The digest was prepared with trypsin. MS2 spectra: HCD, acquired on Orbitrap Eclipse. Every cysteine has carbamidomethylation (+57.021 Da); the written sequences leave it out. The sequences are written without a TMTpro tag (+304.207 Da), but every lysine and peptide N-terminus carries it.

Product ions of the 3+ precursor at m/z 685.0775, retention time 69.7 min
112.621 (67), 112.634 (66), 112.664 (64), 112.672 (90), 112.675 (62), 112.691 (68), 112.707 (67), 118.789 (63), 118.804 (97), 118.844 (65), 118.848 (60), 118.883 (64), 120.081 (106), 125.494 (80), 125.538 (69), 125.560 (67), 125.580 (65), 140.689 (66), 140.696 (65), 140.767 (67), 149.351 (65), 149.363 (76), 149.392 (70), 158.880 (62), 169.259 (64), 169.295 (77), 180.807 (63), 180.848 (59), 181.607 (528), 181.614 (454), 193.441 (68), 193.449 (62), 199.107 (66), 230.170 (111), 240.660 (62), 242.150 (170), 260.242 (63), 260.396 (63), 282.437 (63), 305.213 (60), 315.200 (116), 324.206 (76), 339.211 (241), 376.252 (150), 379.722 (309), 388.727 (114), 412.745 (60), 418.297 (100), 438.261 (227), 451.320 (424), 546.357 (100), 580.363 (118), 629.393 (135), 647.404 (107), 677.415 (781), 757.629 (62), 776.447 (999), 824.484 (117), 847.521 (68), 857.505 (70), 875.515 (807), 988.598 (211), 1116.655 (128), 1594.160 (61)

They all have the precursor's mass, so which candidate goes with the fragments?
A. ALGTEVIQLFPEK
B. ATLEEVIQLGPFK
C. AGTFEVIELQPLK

ALGTEVIQLFPEK, choice A.

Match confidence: 99%
Annotation:
120.081	Imm-F
242.150	int(IQ)
305.213	whole tag
339.211	y3(2+)
376.252	b1
412.745	y4(2+)
451.320	y1
546.357	b3
580.363	y2
629.393	b4-H2O
647.404	b4
677.415	y3
776.447	b5
824.484	y4
847.521	a6
857.505	b6-H2O
875.515	b6
988.598	b7
1116.655	b8